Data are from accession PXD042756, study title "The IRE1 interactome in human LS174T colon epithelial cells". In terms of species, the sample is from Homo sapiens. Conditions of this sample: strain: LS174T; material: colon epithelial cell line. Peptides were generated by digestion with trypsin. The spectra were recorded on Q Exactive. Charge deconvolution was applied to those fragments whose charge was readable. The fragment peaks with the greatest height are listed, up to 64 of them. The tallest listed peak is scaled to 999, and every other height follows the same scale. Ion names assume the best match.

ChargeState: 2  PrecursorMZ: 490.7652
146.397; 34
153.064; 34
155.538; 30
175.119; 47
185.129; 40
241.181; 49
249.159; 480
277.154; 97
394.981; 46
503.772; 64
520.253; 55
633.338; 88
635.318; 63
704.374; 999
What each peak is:
175.12  y1
185.13  int IA
249.16  a2
277.15  b2
520.25  y4
633.34  y5
704.37  y6
Matches:
#1 YIALELCR | confident, 99%
Elemental formula: C44H73N11O12S; Monoisotopic mass: 979.5161 Da; Precursor error: -0.2 ppm; Intensity explained: 85%; Bonds covered: 4 of 7; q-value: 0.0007; Species: Homo sapiens; Specificity: one end was not made by the enzyme